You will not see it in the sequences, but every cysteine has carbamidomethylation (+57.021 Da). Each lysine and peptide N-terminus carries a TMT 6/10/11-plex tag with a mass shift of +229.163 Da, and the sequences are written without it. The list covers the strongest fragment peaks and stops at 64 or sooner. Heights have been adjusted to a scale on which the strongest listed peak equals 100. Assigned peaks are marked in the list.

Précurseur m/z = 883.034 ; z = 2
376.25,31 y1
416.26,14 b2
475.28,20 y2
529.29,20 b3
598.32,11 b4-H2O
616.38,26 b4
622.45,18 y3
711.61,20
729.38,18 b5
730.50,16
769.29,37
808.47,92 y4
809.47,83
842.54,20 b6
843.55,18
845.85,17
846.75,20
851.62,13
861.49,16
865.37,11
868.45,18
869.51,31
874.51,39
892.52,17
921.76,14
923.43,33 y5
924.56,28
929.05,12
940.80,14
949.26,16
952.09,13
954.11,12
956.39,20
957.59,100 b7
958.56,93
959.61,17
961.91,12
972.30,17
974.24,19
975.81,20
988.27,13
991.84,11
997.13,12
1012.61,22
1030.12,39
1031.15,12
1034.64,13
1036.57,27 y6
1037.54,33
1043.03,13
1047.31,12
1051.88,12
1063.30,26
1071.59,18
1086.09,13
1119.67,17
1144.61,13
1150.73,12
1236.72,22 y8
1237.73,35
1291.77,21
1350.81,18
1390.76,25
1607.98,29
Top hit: SVLSILDWFVK (confidence 99%)
Formula: C80[13C]8H139N15[15N]2O20; Theoretical neutral mass: 1764.0591 Da; Bond coverage: 9 of 10

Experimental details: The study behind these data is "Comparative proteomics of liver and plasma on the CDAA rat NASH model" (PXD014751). Taxonomy: Rattus norvegicus. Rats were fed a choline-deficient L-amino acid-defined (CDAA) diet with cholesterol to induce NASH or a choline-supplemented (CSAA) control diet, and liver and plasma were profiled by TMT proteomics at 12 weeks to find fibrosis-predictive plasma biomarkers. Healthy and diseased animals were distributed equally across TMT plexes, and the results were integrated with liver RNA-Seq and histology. The sample: strain: Han Wistar (RjHan:WI); time: 12 weeks on diet; diet: CDAA and CSAA animals mixed in one TMT plex. Peptides were generated by digestion with trypsin. The fragmentation method was CID, and the measurements were made on Orbitrap Fusion Lumos. Fragment tolerance: 0.5 m/z.